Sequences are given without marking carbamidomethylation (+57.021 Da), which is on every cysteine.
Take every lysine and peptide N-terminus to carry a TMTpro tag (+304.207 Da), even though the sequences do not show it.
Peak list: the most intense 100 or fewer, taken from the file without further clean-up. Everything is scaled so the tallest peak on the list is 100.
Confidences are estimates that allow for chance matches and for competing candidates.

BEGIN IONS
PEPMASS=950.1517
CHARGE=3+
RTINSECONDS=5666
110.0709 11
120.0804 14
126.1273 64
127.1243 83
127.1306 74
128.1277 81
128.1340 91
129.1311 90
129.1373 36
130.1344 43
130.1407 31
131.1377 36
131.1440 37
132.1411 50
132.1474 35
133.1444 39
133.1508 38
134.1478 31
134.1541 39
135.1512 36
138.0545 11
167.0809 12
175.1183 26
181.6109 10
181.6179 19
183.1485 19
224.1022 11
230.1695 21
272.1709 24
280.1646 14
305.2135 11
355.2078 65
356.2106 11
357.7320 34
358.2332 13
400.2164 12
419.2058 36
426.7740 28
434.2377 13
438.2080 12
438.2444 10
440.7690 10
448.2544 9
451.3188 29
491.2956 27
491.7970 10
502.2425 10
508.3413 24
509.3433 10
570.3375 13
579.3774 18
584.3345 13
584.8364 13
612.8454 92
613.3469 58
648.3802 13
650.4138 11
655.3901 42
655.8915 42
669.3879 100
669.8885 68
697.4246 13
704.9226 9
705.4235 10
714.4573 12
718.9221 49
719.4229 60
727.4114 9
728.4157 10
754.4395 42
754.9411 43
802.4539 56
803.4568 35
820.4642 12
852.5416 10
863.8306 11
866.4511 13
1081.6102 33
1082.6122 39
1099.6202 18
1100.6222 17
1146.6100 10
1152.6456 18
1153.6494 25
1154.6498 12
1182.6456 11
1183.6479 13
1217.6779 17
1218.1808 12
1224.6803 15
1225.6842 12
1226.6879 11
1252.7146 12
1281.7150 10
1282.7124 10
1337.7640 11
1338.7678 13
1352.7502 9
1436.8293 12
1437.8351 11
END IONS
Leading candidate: KDEWGLVAPIS[+79.9663]PGPLT[+79.9663]PM[+15.9949]R - 0.99
Mods: phosphorylation on S11, phosphorylation on T16 and oxidation on M18 | Precursor mass error: +1.4 ppm | Share of listed intensity explained: 66% | Bonds covered: 9 of 18 | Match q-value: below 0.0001 | Organism: Homo sapiens | Precursor neutral mass: 2847.433 Da | Residues whose order the peaks leave open: K1-D2, P9-T16, P17-M18
Matched peaks: reporter at 126.1273; reporter at 127.1243; reporter at 127.1306; reporter at 128.1277; reporter at 128.1340; reporter at 129.1311; reporter at 129.1373; reporter at 130.1344; reporter at 130.1407; reporter at 131.1377; reporter at 131.1440; reporter at 132.1411; reporter at 132.1474; reporter at 133.1444; reporter at 133.1508; reporter at 134.1478; reporter at 134.1541; reporter at 135.1512; y1 at 175.1183; whole tag at 305.2135; y3-CH4SO at 355.2078; y3-CH4SO iso1 at 356.2106; y3 at 419.2058; b2++ at 426.7740; b3++ at 491.2956; b3++ iso1 at 491.7970; y4-H3PO4 at 502.2425; b4++ at 584.3345; b4++ iso1 at 584.8364; b5++ at 612.8454; b5++ iso1 at 613.3469; b6++ at 669.3879; b6++ iso1 at 669.8885; b7++ at 718.9221; b7++ iso1 at 719.4229; b8++ at 754.4395; b8++ iso1 at 754.9411; b2 at 852.5416; y8-H3PO4 at 866.4511; b5 at 1224.6803; b5 iso1 at 1225.6842; b5 iso2 at 1226.6879; b6 at 1337.7640; b6 iso1 at 1338.7678; b7 at 1436.8293; b7 iso1 at 1437.8351

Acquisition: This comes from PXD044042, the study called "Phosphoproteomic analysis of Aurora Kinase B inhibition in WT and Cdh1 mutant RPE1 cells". The material is from Homo sapiens. Sample details: strain: RPE1; material: cells; tmt mix: wild type and Cdh1 mutant, barasertib and untreated. The protease here was trypsin. Tandem mass spectra were obtained on Orbitrap Eclipse by means of HCD fragmentation.